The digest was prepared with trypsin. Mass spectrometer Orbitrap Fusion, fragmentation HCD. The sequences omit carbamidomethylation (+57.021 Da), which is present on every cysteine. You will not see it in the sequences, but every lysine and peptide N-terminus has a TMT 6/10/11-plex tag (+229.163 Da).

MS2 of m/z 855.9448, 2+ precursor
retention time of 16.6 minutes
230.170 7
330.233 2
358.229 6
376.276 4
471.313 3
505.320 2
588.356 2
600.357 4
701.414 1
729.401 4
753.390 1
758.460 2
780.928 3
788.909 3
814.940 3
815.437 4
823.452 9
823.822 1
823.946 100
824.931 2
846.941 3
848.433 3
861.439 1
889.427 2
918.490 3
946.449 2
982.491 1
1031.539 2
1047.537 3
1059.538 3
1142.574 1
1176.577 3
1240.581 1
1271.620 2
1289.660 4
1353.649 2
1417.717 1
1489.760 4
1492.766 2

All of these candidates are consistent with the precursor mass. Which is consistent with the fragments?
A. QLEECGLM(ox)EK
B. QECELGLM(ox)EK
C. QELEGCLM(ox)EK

A fits best. The counts of b and y ions that match are 12 for A, 7 for B and 9 for C.

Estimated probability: 99%
Peaks accounted for: {"230.170": "intact tag", "330.233": "a(1)", "358.229": "b(1)", "376.276": "y(1)", "471.313": "b(2)", "505.320": "y(2)", "588.356": "y(3)-CH4SO", "600.357": "b(3)", "729.401": "b(4)", "758.460": "y(5)-CH4SO", "823.946": "p-CH4SO^2", "846.941": "p-H2O^2", "861.439": "a(5)", "889.427": "b(5)", "918.490": "y(6)-CH4SO", "946.449": "b(6)", "982.491": "y(6)", "1031.539": "a(7)", "1047.537": "y(7)-CH4SO", "1059.538": "b(7)", "1142.574": "b(8)-CH4SO", "1176.577": "y(8)-CH4SO", "1240.581": "y(8)", "1271.620": "b(9)-CH4SO", "1289.660": "y(9)-CH4SO", "1353.649": "y(9)"}